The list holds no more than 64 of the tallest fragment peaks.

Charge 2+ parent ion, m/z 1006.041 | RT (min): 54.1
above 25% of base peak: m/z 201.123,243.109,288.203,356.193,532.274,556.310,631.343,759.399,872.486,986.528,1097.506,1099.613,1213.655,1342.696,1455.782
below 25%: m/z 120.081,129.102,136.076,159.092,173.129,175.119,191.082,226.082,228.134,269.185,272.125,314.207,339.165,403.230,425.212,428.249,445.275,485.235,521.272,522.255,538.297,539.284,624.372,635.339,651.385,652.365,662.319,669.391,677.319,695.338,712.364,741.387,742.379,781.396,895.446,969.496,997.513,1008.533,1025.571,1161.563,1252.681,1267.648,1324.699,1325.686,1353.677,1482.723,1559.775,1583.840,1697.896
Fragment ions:
a2: 173.129
y1: 175.119
b2: 201.123
IN internal: 228.134
NQ internal: 243.109
y2: 288.203
b3: 314.207
INQ internal: 356.193
y3: 403.230
b4: 428.249
NQIE internal: 485.235
y4: 532.274
b5-H2O: 538.297
b5-NH3: 539.284
b5: 556.310
y5: 631.343
b6-H2O: 651.385
b6-NH3: 652.365
b6: 669.391
y6-H2O: 741.387
y6-NH3: 742.379
y6: 759.399
y7: 872.486
b8-NH3: 895.446
y8-NH3: 969.496
y8: 986.528
b9-NH3: 1008.533
b9: 1025.571
y9: 1099.613
y10: 1213.655
b11: 1252.681
y11-H2O: 1324.699
y11: 1342.696
y12: 1455.782
y13: 1583.840
y14: 1697.896
Best hit: SLINQIENLNIQVEDIR (confidence 99%)
Modified residues: none
Theoretical neutral mass: 2010.0746 Da
Backbone bonds with an ion: 15 of 16
Source protein: Lysyl oxidase homolog 2 (LOXL2, Q9Y4K0)
Organism: Homo sapiens
Measured neutral mass: 2010.067 Da
Residues whose order the peaks leave open: S1-L2

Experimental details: Organism: Homo sapiens. The spectra were recorded with HCD fragmentation.